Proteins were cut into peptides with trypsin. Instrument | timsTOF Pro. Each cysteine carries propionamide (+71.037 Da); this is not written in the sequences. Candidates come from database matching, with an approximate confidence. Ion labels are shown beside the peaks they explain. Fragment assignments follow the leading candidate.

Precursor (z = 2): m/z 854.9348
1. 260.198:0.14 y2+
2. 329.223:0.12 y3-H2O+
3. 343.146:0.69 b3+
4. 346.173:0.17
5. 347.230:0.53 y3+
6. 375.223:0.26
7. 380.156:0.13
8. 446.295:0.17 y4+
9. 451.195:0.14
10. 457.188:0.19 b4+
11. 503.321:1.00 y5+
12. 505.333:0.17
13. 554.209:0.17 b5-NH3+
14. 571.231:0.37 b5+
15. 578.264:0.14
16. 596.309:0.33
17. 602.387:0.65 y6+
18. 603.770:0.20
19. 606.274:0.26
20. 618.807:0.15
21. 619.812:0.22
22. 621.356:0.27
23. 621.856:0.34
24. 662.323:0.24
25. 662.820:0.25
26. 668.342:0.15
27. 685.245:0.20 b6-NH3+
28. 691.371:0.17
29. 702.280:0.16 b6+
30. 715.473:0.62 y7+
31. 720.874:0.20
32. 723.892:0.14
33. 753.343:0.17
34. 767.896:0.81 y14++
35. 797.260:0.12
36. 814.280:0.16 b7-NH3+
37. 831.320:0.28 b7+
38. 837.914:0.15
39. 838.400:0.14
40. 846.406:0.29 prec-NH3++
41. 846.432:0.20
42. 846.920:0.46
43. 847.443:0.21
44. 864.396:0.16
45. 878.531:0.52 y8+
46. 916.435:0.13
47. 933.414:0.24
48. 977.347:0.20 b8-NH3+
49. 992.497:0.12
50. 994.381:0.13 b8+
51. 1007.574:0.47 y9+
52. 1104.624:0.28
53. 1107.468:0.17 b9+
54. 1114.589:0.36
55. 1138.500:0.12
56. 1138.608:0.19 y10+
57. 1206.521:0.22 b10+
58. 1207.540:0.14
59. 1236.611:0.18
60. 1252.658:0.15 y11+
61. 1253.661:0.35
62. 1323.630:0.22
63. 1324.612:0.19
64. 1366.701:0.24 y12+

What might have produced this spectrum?
CPANNMEYLVGVSIK
Confidence: high

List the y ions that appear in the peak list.
y2, y3, y4, y5, y6, y7, y8, y9, y10, y11, y12 and y14.